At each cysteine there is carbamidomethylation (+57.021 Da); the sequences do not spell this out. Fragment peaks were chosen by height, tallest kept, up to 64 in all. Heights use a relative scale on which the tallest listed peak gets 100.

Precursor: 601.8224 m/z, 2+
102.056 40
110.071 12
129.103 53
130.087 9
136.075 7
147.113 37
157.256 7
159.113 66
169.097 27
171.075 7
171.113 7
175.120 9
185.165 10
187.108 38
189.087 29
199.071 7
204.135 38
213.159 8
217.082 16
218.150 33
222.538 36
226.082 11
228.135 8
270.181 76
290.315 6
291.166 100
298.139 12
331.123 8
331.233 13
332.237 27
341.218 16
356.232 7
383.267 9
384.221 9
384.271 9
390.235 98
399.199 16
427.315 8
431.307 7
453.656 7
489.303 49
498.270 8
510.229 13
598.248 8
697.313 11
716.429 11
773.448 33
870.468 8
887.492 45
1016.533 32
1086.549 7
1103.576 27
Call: VSENGNLVVSGK (0.99)
Monoisotopic mass: 1201.6303 Da
Precursor mass error: -0.0 ppm
Matched intensity: 71%
Organism: Homo sapiens
Measured neutral mass: 1201.630 Da
Residues the ladder does not order: N6-L7
Labelled peaks: immonium E (102.06), y(1)-H2O (129.10), y(1)-NH3 (130.09), y(1) (147.11), a(2) (159.11), b(2)-H2O (169.10), int LV-CO (185.17), b(2) (187.11), int SE-CO (189.09), int SE-H2O (199.07), y(2) (204.14), int LV (213.16), int SE (217.08), int NL (228.14), y(3) (291.17), b(3)-H2O (298.14), int SEN (331.12), int GNLV (384.22), y(4) (390.24), int NGNL (399.20), y(5) (489.30), b(7)-NH3 (697.31), y(7) (716.43), y(8) (773.45), y(9)-NH3 (870.47), y(9) (887.49), y(10) (1016.53), y(11)-NH3 (1086.55), y(11) (1103.58)

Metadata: The biological material was derived from Homo sapiens. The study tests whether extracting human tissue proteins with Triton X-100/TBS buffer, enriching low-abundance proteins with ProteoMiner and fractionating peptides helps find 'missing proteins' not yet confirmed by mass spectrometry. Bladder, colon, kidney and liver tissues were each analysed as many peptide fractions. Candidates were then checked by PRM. Tandem mass spectra were obtained by HCD.